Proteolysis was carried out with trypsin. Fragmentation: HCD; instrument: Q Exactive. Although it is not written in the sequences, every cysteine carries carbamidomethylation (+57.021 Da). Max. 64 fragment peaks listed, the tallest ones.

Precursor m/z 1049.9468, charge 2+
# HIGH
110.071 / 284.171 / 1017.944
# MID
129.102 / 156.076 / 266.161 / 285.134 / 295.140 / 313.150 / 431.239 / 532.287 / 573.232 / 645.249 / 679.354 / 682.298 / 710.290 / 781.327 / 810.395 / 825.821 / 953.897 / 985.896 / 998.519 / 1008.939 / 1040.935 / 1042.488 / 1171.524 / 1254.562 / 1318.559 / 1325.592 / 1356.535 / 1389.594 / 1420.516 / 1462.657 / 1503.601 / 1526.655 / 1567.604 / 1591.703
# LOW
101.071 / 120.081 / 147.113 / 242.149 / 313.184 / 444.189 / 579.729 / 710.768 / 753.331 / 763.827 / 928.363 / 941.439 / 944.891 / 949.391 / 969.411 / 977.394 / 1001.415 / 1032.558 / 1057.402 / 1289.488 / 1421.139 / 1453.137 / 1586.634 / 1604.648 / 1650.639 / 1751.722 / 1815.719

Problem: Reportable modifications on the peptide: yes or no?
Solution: Yes, the following: oxidation on M8.

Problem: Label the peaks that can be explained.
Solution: 147.113 y1; 284.171 y2; 431.239 y3; 532.287 y4; 679.354 y5; 810.395 y6; 941.439 y7; 1042.488 y8; 1171.524 y9; 1318.559 y10; 1389.594 y11; 1526.655 y12; 763.827 y12++; 1001.415 y16++; 313.150 b3; 444.189 b4; 573.232 b5; 710.290 b6; 781.327 b7; 928.363 b8; 1057.402 b9; 579.729 b10++; 1289.488 b11; 645.249 b11++; 710.768 b12++; 1567.604 b13; 1815.719 b15; 129.102 y1-H2O; 266.161 y2-H2O; 1254.562 y10-CH4SO; 1325.592 y11-CH4SO; 1462.657 y12-CH4SO; 1591.703 y13-CH4SO; 949.391 y15-NH3++; 295.140 b3-H2O; 1356.535 b12-CH4SO; 1503.601 b13-CH4SO; 1604.648 b14-CH4SO; 1650.639 b14-H2O; 825.821 b14-H2O++; 1751.722 b15-CH4SO; 682.298 a6; 753.331 a7; 1017.944 precursor-CH4SO++; 1040.935 precursor-H2O++; 285.134 int. FH; 101.071 Q immonium; 110.071 H immonium; 120.081 F immonium

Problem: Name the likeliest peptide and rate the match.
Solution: PSQMEHAM[Oxidation]ETMMFTFHK (near certain, 99%)

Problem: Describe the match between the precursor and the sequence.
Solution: m/z (calc) = 1049.9463; error = +0.5 ppm.

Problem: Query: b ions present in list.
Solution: b3, b4, b5, b6, b7, b8, b9, b10, b11, b12, b13 and b15.